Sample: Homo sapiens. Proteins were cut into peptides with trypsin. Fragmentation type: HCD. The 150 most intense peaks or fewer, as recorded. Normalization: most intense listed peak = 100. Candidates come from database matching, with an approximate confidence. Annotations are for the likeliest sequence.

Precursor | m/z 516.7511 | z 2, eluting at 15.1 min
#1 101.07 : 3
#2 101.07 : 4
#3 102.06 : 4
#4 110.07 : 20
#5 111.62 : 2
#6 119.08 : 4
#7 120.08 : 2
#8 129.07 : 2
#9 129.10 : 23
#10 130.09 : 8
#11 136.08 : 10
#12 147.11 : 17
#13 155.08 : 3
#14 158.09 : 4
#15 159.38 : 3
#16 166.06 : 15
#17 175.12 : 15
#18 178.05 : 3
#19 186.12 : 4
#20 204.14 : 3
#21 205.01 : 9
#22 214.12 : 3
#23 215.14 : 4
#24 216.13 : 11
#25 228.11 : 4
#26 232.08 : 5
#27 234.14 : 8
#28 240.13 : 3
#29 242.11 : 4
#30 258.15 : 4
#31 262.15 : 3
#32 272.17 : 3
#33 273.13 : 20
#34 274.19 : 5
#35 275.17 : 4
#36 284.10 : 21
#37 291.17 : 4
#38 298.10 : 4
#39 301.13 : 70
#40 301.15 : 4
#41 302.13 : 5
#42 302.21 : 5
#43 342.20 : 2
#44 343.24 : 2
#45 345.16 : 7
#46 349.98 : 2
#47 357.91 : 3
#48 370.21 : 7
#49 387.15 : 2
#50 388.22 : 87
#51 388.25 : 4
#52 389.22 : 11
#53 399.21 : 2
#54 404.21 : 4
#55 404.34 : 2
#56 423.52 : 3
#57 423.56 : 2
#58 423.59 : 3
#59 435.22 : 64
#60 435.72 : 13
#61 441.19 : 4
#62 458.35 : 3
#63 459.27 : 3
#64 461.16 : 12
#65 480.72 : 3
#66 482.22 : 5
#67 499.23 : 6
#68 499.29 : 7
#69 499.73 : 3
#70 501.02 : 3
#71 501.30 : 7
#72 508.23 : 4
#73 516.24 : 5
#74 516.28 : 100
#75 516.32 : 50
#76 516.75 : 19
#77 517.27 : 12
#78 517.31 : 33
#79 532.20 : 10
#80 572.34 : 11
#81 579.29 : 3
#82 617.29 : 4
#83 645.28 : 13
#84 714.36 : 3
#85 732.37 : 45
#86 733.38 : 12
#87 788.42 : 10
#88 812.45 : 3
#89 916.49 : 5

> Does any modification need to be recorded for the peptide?
The answer is yes: carbamidomethylation on C3.

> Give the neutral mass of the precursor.
1031.488 Da, obtained as 2 × (m/z − 1.00728).

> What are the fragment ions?
147.11 y1+, 234.14 y2+, 291.17 y3+, 388.22 y4+, 501.30 y5+, 572.34 y6+, 732.37 y7+, 435.22 y8++, 301.13 b2+, 461.16 b3+, 532.20 b4+, 645.28 b5+, 129.10 y1-H2O+, 130.09 y1-NH3+, 216.13 y2-H2O+, 370.21 y4-H2O+, 714.36 y7-H2O+, 273.13 a2+, 617.29 a5+, 508.23 prec-NH3++, 516.75 prec++, 155.08 int(PG), 232.08 int(C[+57.0215]A), 242.11 int(PGS), 298.10 int(HC[+57.0215]), 345.16 int(C[+57.0215]AI), 482.22 int(HC[+57.0215]AI), 110.07 H immonium, 136.08 Y immonium, 302.13 b2+ isotope, 389.22 y4+ isotope, 435.72 y8++ isotope, 733.38 y7+ isotope

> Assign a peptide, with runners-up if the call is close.
YHC[+57.0215]AIPGSK
Conf.: high, 99%